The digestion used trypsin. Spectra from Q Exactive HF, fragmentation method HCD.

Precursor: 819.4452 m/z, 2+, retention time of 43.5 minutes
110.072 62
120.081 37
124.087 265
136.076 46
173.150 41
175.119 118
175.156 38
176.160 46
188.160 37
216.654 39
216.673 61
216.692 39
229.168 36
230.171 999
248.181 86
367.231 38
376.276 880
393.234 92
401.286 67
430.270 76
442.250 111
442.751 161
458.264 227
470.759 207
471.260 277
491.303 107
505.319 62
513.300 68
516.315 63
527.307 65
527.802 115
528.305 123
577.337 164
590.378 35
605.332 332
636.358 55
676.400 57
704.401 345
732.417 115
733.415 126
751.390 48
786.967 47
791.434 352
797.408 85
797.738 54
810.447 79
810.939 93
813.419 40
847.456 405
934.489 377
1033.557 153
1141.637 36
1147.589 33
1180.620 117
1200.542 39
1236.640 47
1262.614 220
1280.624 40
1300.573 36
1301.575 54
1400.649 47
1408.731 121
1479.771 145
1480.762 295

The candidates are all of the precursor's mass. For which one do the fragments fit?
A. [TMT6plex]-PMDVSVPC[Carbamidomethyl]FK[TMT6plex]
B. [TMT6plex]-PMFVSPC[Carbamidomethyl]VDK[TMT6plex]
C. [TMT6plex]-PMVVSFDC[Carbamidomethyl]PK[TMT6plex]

Choice B ([TMT6plex]-PMFVSPC[Carbamidomethyl]VDK[TMT6plex]). In terms of matched b and y ions, the counts are 4 for A, 13 for B and 4 for C.

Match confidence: secure, 99%
Interpreted peaks:
y1	376.276
y2	491.303
y3	590.378
y5	847.456
y6	934.489
y7	1033.557
y8	1180.620
b2	458.264
b3	605.332
b4	704.401
b5	791.434
b8	1147.589
b9	1262.614
a2	430.270
a3	577.337
precursor-H2O^2	810.447
precursor-NH3^2	810.939
F immonium	120.081
intact tag	230.171